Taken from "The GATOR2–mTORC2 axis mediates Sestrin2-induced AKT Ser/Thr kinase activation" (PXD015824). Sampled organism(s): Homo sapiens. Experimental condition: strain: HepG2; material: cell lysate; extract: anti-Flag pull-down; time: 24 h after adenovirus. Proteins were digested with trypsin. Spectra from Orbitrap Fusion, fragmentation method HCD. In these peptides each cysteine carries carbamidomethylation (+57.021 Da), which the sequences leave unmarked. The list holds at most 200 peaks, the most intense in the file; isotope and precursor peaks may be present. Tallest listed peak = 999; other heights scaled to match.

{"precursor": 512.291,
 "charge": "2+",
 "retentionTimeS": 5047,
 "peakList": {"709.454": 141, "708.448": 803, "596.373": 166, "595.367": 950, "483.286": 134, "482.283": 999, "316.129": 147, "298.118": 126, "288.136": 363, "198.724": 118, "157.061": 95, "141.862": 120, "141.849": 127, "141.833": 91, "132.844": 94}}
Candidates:
  EWLLGLHR - strong
Mods: none; Elemental formula: C48H74N14O11; Calculated monoisotopic mass: 1022.5661 Da; Explained intensity: 86%; Measured neutral mass: 1022.567 Da; Specificity: one end was not made by the enzyme; Order taken from the database: E1-W2, G5-R8
Peak labels:
* 288.136 = a2
* 298.118 = b2-H2O
* 316.129 = b2
* 482.283 = y4
* 483.286 = y4 isotope
* 595.367 = y5
* 596.373 = y5 isotope
* 708.448 = y6
* 709.454 = y6 isotope